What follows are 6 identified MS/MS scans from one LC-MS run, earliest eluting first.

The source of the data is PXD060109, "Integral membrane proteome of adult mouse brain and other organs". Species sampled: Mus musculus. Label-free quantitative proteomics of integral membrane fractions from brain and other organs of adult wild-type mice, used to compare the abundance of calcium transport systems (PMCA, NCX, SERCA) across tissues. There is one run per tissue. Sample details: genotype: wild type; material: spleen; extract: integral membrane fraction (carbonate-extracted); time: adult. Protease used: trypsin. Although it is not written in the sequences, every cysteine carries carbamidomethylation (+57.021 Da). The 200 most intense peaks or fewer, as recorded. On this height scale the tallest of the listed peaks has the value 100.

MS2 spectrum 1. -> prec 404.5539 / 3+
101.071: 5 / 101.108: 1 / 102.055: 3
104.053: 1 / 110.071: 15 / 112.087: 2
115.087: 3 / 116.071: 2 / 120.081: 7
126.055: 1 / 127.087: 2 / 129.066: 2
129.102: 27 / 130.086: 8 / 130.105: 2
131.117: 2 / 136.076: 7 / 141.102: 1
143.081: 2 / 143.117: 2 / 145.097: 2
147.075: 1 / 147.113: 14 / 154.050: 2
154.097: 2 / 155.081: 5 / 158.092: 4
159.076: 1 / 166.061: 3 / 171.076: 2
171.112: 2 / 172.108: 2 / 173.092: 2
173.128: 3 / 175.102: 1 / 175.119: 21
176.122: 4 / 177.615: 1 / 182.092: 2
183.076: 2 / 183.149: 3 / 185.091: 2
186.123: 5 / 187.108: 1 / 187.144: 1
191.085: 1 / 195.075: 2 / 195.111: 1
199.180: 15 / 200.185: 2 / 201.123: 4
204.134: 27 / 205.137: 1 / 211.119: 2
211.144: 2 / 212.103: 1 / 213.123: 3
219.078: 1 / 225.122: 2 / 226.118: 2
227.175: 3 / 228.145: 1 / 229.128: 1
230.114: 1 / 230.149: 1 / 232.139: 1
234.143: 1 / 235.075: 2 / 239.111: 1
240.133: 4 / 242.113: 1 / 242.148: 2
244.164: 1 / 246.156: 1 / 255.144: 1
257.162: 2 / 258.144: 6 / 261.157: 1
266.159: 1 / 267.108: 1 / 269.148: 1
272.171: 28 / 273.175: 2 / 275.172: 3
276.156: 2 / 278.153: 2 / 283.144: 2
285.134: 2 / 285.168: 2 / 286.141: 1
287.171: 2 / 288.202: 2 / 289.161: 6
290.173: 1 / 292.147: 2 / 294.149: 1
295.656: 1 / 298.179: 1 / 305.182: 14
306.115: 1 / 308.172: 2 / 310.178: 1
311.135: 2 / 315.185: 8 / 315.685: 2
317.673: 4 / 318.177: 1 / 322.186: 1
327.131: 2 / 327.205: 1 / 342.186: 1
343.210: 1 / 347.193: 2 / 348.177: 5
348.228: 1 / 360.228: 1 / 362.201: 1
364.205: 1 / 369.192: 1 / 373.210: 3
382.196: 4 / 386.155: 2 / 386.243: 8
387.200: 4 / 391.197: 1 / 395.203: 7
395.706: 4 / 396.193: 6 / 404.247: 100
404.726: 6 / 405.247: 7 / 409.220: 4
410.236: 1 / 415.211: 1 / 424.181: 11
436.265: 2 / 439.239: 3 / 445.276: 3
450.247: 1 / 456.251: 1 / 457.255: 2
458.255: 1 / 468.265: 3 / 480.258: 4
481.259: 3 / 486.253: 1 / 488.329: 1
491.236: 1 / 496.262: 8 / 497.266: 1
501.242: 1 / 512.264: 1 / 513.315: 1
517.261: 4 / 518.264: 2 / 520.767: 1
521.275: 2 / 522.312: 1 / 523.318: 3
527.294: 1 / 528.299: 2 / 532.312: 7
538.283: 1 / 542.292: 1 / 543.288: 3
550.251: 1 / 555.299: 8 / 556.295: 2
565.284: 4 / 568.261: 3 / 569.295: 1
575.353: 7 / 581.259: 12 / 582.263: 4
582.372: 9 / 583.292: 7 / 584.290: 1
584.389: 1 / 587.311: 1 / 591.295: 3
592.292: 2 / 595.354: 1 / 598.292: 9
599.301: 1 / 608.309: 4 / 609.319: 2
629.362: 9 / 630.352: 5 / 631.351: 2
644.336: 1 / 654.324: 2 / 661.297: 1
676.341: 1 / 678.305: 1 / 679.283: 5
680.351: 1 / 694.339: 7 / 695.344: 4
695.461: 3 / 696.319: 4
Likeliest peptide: ARGPGGSPSGLQK - near certain
Mods: none; Explained intensity: 19%; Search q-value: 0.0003
Assignments: 129.102 = y1-H2O, 147.113 = y1, 629.362 = y6, 496.262 = b6, 315.185 = y6++, 555.299 = a7, 130.086 = y1-NH3, 532.312 = y5, 583.292 = b7, 258.144 = y2-NH3, 101.071 = Q immonium, 565.284 = b7-H2O, 445.276 = y4, 439.239 = b5, 275.172 = y2, 468.265 = a6, 315.685 = y6++ iso1, 211.119 = b2-NH3, 112.087 = R-NH3 immonium, 130.105 = y1-H2O iso1, 283.144 = b7-H2O++, 285.168 = b3, 257.162 = y2-H2O, 292.147 = b7++, 364.205 = b4-H2O, 228.145 = b2, 497.266 = b6 iso1, 101.108 = K immonium, 680.351 = b8

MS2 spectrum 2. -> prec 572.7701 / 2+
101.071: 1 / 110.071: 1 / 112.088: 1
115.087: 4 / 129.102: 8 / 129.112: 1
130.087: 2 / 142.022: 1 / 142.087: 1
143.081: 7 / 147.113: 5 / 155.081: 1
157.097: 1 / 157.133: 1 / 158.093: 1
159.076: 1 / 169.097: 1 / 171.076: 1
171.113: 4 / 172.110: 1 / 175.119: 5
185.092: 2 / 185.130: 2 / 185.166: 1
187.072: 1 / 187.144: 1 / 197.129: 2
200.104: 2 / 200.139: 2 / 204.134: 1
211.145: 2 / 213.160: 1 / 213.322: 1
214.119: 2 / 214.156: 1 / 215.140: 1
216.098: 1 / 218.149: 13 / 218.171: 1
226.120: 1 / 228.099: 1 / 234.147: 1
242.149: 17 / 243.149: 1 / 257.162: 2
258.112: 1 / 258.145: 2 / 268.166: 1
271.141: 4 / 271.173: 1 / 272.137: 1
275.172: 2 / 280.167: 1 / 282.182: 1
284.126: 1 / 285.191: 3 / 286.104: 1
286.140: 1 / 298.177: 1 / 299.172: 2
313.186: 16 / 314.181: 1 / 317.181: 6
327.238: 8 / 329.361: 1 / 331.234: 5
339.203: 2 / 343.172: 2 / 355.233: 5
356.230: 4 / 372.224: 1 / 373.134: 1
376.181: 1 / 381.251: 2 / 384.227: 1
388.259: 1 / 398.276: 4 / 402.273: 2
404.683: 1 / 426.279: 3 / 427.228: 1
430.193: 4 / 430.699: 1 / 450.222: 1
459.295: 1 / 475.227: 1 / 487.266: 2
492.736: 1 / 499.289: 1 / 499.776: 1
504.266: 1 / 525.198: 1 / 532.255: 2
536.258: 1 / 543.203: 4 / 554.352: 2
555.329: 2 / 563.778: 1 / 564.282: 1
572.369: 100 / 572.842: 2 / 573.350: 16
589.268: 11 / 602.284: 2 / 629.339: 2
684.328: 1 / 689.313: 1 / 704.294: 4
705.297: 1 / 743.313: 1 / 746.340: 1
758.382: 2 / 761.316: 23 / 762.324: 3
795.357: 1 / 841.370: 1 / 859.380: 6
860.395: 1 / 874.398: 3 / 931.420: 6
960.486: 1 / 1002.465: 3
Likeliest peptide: AAAGLGDGGGGGER - near certain
Mods: none; Explained intensity: 31%; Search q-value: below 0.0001
Assignments: 761.316 = y9, 242.149 = AGL internal, 313.186 = AAGL internal, 589.268 = y7, 143.081 = b2, 931.420 = y11, 175.119 = y1, 271.141 = b4, 115.087 = a2, 704.294 = y8, 356.230 = a5, 874.398 = y10, 1002.465 = y12, 762.324 = y9 iso1, 343.172 = y3-H2O, 532.255 = y6, 299.172 = AGLG internal, 200.104 = AAG internal, 214.119 = b3, 112.088 = R-NH3 immonium, 384.227 = b5, 475.227 = y5, 743.313 = y9-H2O, 158.093 = y1-NH3, 492.736 = y12-H2O++, 841.370 = b12, 705.297 = y8 iso1, 286.140 = LGD internal, 129.112 = R immonium

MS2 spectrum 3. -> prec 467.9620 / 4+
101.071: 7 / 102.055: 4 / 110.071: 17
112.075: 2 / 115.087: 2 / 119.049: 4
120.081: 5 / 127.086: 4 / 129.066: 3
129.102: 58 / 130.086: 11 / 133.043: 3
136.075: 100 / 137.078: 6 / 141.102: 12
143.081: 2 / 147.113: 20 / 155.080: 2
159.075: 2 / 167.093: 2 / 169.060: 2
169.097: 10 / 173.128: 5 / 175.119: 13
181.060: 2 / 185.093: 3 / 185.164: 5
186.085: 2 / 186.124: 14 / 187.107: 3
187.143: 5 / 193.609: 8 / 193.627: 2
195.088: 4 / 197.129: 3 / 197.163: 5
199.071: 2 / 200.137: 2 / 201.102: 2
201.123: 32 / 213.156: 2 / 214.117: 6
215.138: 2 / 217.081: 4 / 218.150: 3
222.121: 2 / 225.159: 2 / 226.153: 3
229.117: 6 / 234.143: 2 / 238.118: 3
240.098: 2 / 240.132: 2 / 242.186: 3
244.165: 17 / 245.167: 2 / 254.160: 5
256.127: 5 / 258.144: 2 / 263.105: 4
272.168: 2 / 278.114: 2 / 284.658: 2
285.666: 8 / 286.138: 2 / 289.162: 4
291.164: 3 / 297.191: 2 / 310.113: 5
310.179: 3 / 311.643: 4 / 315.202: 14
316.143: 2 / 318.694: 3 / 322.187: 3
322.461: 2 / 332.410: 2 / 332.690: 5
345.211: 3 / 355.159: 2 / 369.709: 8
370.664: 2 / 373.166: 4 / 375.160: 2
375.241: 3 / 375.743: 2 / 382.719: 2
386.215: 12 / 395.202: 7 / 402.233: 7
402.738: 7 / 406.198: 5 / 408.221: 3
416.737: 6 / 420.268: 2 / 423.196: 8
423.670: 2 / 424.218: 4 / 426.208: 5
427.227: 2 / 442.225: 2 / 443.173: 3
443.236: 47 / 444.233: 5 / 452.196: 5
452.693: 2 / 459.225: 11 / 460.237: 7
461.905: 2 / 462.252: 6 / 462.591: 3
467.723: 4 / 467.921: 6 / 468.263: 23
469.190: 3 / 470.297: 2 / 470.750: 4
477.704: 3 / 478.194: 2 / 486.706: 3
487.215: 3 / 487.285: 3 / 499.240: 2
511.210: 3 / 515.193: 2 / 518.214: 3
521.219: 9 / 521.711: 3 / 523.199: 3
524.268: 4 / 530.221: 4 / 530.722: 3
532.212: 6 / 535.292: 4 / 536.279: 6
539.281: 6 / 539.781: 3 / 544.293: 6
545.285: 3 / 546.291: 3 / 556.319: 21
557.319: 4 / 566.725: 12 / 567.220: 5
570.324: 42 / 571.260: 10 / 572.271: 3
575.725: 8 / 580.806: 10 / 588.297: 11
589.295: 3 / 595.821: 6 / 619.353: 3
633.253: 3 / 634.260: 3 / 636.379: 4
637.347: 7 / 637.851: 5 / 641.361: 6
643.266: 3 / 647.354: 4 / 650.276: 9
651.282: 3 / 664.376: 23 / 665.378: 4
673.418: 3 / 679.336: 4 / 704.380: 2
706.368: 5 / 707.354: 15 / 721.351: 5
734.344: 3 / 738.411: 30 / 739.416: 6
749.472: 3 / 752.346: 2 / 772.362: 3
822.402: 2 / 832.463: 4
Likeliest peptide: NVCHPHASCSYLGPNR - near certain
Mods: only the fixed ones; Explained intensity: 27%; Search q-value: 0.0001
Assignments: 136.075 = Y immonium, 443.236 = y4, 556.319 = y5, 110.071 = H immonium, 186.124 = a2, 175.119 = y1, 386.215 = y3, 566.725 = b10-H2O++, 193.609 = y3++, 575.725 = b10++, 395.202 = y7-NH3++, 137.078 = Y immonium iso1, 532.212 = b9++, 214.117 = b2, 426.208 = y4-NH3, 452.196 = b8++, 557.319 = y5 iso1, 373.166 = b6++, 289.162 = y2, 133.043 = C(cam) immonium, 523.199 = b9-H2O++, 511.210 = b4, 222.121 = y4++, 452.693 = b8++ iso1, 499.240 = y13+++
Probable co-eluting peptide: KLLDGHPAPASPAK (3+, m/z 467.93): 147.113 = y1, 218.150 = y2, 242.186 = b2, 315.202 = y3, 402.233 = y4, 470.297 = b4, 570.324 = y6, 641.361 = y7, 664.376 = b6, 738.411 = y8, 832.463 = b8

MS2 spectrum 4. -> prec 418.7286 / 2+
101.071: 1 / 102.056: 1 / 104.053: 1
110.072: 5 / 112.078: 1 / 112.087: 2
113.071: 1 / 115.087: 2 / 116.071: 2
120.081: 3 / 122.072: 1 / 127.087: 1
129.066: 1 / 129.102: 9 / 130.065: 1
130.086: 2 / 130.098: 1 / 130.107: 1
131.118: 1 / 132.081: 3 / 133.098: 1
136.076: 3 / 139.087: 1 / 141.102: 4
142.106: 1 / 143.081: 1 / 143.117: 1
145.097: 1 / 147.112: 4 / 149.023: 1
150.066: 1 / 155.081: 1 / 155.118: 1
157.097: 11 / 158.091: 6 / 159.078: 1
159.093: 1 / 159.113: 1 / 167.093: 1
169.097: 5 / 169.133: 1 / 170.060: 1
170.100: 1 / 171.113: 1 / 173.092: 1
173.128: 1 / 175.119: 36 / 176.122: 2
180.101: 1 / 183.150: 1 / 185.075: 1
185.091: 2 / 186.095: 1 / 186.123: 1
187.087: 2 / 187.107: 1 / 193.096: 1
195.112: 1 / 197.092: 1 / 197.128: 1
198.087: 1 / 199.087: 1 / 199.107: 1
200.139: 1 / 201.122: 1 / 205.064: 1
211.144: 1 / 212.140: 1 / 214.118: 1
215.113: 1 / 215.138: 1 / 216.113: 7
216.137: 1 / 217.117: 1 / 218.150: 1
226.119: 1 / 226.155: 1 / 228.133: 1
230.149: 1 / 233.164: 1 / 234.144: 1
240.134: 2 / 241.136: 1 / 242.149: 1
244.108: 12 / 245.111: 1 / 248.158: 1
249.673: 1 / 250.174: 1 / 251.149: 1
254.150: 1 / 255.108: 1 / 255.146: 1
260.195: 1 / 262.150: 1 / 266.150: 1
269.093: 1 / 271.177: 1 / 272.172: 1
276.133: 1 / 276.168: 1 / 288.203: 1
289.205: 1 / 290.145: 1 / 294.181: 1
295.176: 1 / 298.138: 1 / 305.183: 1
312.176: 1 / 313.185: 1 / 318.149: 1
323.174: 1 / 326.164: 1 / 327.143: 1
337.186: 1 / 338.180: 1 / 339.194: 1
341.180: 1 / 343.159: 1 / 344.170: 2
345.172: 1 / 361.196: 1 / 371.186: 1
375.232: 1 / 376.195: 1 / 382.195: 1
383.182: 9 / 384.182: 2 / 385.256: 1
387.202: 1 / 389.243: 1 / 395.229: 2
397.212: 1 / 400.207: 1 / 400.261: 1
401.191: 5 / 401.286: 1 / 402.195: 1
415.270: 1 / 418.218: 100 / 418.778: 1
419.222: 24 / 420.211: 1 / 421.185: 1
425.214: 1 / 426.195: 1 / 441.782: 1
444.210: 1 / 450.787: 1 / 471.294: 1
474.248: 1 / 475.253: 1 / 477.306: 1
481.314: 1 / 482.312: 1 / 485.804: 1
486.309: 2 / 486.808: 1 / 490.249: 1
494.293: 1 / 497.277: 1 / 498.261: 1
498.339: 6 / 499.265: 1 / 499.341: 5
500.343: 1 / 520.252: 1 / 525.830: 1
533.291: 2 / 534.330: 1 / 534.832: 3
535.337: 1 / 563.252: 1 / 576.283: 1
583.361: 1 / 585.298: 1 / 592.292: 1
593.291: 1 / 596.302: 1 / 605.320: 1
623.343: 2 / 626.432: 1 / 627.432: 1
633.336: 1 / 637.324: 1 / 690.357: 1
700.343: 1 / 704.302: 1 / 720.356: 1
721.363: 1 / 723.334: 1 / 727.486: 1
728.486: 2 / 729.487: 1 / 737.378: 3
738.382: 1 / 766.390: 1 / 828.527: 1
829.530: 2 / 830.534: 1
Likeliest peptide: VNEVTFK - very likely
Mods: none; Explained intensity: 9%; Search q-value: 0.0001
Assignments: 129.102 = y1-H2O, 147.112 = y1, 120.081 = F immonium, 737.378 = y6, 395.229 = y3, 130.086 = y1-NH3, 623.343 = y5, 720.356 = y6-NH3, 102.056 = E immonium, 294.181 = y2, 494.293 = y4, 214.118 = b2, 197.092 = b2-NH3, 343.159 = b3, 690.357 = b6, 186.123 = a2, 738.382 = y6 iso1, 312.176 = y5++, 276.168 = y2-H2O, 605.320 = y5-H2O, 721.363 = y6-NH3 iso1
Probable co-eluting peptide: SPPAATTKPLLR (3+, m/z 417.92): 175.119 = y1, 185.091 = b2, 288.203 = y2, 401.286 = y3, 498.339 = y4, 626.432 = y5, 727.486 = y6, 828.527 = y7

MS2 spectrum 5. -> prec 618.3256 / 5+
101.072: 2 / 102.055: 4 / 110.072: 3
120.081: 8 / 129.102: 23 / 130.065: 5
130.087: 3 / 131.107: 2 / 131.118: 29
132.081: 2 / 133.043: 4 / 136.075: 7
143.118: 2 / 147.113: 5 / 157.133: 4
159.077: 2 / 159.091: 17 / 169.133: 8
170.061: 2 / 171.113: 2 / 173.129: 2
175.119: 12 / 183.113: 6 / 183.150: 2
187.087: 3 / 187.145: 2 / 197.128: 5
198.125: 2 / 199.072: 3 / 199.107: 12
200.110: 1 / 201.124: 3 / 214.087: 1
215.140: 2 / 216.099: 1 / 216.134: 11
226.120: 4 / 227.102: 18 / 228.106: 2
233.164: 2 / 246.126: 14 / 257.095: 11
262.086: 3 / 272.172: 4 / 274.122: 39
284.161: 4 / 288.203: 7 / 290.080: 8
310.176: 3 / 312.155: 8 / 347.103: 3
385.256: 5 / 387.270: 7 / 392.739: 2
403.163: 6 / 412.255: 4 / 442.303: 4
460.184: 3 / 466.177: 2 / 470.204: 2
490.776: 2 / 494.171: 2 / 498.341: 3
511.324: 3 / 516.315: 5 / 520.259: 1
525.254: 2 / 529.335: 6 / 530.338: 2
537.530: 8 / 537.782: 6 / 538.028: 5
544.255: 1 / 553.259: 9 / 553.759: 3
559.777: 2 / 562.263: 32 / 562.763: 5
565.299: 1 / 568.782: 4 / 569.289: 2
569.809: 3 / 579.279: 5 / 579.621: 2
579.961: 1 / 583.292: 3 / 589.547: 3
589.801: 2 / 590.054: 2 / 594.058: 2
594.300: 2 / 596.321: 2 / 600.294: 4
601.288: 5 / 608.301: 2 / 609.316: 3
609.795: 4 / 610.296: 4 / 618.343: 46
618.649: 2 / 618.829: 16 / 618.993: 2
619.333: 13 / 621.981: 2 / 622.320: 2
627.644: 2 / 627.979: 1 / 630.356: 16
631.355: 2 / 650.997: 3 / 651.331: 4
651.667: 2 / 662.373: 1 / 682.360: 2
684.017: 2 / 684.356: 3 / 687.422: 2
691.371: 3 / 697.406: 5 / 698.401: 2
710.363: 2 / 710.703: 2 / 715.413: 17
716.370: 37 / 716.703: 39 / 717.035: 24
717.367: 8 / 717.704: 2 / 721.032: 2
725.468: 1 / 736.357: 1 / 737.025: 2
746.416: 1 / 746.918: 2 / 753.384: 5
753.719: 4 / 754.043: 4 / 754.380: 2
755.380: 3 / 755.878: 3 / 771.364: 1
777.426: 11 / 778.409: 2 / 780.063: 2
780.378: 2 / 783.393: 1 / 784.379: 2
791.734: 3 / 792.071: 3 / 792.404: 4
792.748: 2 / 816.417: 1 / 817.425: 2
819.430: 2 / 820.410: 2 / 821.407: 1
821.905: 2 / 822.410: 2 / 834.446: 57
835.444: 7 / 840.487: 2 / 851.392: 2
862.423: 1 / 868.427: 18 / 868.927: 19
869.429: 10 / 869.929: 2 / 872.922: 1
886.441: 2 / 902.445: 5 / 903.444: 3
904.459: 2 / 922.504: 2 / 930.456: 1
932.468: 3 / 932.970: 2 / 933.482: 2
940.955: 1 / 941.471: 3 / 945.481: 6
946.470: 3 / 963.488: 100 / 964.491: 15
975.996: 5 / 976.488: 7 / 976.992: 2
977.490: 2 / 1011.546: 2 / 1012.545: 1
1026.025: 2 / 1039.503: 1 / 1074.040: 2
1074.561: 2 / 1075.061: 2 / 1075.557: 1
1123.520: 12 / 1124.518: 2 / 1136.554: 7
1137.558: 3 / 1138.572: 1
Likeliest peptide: KTLVSWPEPVSKPESASKPHGYVLCYK - near certain
Mods: only the fixed ones; Explained intensity: 29%; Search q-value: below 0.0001
Assignments: 716.703 = y19+++ iso1, 716.370 = y19+++, 717.035 = y19+++ iso2, 129.102 = y1-H2O, 868.927 = y15++ iso1, 868.427 = y15++, 715.413 = b6, 159.091 = W immonium, 869.429 = y15++ iso2, 717.367 = y19+++ iso3, 1136.554 = y9, 136.075 = Y immonium, 529.335 = b5, 147.113 = y1, 975.996 = y17++, 697.406 = b6-H2O, 902.445 = y7, 412.255 = PVSK internal, 102.055 = E immonium, 792.404 = y21+++ iso2, 568.782 = y9++, 133.043 = C(cam) immonium, 651.331 = y17+++ iso1, 284.161 = PVS internal, 442.303 = b4, 755.380 = y13++, 310.176 = y2, 684.356 = y18+++ iso1, 1137.558 = y9 iso1, 130.087 = y1-NH3, 110.072 = H immonium, 650.997 = y17+++, 932.468 = y16++, 792.071 = y21+++ iso1, 755.878 = y13++ iso1, 583.292 = y4, 903.444 = y7 iso1, 791.734 = y21+++, 511.324 = b5-H2O, 569.289 = y9++ iso1, 651.667 = y17+++ iso2, 869.929 = y15++ iso3, 687.422 = a6, 684.017 = y18+++, 932.970 = y16++ iso1, 621.981 = y16+++, 682.360 = y5, 530.338 = b5 iso1, 470.204 = y3, 622.320 = y16+++ iso1, 1039.503 = y8, 520.259 = y8++
Probable co-eluting peptide: LCEGFNEVLR (2+, m/z 618.81): 175.119 = y1, 274.122 = b2, 288.203 = y2, 387.270 = y3, 403.163 = b3, 460.184 = b4, 516.315 = y4, 630.356 = y5, 777.426 = y6, 834.446 = y7, 963.488 = y8, 1123.520 = y9

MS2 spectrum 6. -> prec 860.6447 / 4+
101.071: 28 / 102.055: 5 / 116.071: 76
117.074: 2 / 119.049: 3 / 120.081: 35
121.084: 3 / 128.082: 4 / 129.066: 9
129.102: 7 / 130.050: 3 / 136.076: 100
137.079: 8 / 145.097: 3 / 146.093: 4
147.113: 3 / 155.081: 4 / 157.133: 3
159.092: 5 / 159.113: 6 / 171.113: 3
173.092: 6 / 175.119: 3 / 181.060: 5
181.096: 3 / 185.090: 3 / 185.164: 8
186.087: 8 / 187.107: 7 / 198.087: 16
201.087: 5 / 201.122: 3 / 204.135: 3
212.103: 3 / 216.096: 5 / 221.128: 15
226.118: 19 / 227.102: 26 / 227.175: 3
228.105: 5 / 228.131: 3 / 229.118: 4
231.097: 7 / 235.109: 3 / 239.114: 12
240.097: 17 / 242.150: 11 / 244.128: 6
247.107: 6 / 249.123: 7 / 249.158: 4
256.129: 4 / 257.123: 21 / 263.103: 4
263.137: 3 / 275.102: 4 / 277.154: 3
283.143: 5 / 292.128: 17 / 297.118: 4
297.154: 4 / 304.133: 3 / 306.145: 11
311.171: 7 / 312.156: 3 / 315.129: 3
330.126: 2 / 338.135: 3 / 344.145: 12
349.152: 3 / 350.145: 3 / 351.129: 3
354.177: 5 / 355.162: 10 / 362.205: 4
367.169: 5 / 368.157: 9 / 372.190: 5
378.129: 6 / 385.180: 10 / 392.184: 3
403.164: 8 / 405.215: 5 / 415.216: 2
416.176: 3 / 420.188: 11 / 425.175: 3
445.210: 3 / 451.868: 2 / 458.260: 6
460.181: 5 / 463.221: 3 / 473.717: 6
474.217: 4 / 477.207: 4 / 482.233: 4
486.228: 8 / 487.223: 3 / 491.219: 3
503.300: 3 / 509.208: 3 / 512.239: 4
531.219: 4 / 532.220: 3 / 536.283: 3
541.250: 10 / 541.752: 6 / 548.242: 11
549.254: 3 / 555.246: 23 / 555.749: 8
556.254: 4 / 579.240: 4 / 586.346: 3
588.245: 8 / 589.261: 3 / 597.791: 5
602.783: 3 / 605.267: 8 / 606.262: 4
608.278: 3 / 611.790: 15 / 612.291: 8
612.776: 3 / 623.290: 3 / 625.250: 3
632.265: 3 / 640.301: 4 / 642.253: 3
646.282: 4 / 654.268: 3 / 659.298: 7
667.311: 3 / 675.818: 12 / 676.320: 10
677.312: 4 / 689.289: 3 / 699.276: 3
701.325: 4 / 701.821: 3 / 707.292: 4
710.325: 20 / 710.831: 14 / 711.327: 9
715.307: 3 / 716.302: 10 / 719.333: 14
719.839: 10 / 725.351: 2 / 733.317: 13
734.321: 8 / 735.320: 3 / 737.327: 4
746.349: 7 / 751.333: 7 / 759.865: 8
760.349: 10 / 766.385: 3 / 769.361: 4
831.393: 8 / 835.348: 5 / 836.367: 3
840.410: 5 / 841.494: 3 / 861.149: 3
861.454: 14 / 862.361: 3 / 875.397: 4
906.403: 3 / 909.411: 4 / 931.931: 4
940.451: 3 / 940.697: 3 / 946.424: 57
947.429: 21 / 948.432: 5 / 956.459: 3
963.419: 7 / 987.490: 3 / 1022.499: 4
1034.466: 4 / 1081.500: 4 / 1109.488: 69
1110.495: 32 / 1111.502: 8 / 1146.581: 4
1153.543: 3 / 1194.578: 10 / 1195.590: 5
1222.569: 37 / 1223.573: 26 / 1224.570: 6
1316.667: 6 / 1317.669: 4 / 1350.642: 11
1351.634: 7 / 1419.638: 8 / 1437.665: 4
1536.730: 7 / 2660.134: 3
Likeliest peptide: AEERPTFDYLQSVLDDFYTATEGQYQQQP - very likely
Mods: none; Explained intensity: 68%; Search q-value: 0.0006
Assignments: 136.076 = Y immonium, 116.071 = y1, 1109.488 = b9, 946.424 = b8, 1222.569 = b10, 120.081 = F immonium, 1110.495 = b9 iso1, 101.071 = Q immonium, 1223.573 = b10 iso1, 227.102 = y2-NH3, 555.246 = b9++, 257.123 = QQ internal, 947.429 = b8 iso1, 710.325 = b12-H2O++, 226.118 = y2-H2O, 292.128 = QY internal, 198.087 = QS-H2O internal, 221.128 = TF-CO internal, 611.790 = b10++, 710.831 = b12-H2O++ iso1, 719.333 = b12++, 675.818 = b11++, 344.145 = LDD internal, 1350.642 = b11, 548.242 = QYQQ internal, 242.150 = LQ internal, 420.188 = QYQ internal, 385.180 = QQQ internal, 355.162 = y3-NH3, 719.839 = b12++ iso1, 760.349 = b13-NH3++, 1194.578 = a10, 676.320 = b11++ iso1, 711.327 = b12-H2O++ iso2, 186.087 = GQ internal, 137.079 = Y immonium iso1, 1111.502 = b9 iso2, 555.749 = b9++ iso1, 612.291 = b10++ iso1, 759.865 = b13-H2O++, 486.228 = b4, 1419.638 = b12-H2O, 831.393 = b7, 249.123 = TF internal, 187.107 = SV internal, 1536.730 = b13, 231.097 = TE internal, 173.092 = a2, 378.129 = DDF internal, 1224.570 = b10 iso2, 159.113 = SV-CO internal, 473.717 = b8++, 244.128 = y2, 283.143 = b5-H2O++, 102.055 = E immonium, 216.096 = QS internal, 354.177 = y3-H2O, 372.190 = y3, 405.215 = YLQ internal, 201.087 = b2, 1195.590 = a10 iso1, 228.105 = y2-NH3 iso1, 948.432 = b8 iso2, 263.103 = FD internal, 482.233 = y4-H2O, 1081.500 = a9, 297.118 = EGQ-H2O internal, 646.282 = y5-NH3, 249.158 = YL-CO internal, 556.254 = b9++ iso2, 1437.665 = b12, 474.217 = b8++ iso1, 477.207 = GQYQ internal, 229.118 = LD internal, 931.931 = b16-NH3++, 667.311 = b6-NH3, 349.152 = GQY internal, 315.129 = EGQ internal, 416.176 = TEGQ internal, 277.154 = YL internal, 235.109 = b4-NH3++, 392.184 = DYL internal, 121.084 = F immonium iso1, 201.122 = LD-CO internal, 602.783 = b10-H2O++, 415.216 = SVLD internal, 330.126 = b3, 117.074 = y1 iso1